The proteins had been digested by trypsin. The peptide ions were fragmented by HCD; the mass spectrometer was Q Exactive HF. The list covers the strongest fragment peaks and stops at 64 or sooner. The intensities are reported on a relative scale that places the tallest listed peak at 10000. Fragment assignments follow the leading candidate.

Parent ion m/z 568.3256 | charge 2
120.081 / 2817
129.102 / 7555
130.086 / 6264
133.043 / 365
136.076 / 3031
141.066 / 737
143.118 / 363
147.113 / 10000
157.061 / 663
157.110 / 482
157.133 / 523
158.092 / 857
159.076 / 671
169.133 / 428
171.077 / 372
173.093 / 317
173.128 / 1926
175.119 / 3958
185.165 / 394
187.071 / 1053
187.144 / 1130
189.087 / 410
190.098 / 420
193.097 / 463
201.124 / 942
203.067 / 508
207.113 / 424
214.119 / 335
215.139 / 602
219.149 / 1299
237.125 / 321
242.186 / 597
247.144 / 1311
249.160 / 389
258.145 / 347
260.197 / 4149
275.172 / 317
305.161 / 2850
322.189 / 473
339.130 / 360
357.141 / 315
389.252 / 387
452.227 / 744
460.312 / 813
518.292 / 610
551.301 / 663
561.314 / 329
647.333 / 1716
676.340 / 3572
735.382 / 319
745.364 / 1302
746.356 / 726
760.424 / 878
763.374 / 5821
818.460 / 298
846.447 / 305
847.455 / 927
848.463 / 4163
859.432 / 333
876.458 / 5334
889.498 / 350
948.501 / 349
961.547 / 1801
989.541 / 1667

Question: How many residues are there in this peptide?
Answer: Residues: 10.

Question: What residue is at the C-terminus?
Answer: K (lysine).

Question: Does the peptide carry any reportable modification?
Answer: No.

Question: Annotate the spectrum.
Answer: y1 = 147.113, y2 = 260.197, y4 = 460.312, b5 = 561.314, b6 = 676.340, b7 = 763.374, b8 = 876.458, b9 = 989.541, y1-H2O = 129.102, y1-NH3 = 130.086, y2-H2O = 242.186, b7-H2O = 745.364, b8-NH3 = 859.432, a7 = 735.382, a8 = 848.463, a9 = 961.547, internal AS-H2O = 141.066, internal AS = 159.076, internal SI-CO = 173.128, internal SI = 201.124, internal SD = 203.067, internal VF-CO = 219.149, internal VF = 247.144, immonium F = 120.081

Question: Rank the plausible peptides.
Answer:
#1 RVFASDSIIK	high, 95%

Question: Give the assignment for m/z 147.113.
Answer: m/z 147.113: y1, the last residue (K), charge 1+.

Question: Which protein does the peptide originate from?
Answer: Scavenger receptor cysteine-rich domain-containing protein DMBT1 (A0A8V0XCF9), residues 1105 to 1114; the same sequence is also encoded elsewhere (other genes: 1).

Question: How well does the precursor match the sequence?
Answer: By calculation the m/z is 568.3271, which means an error of -2.7 ppm.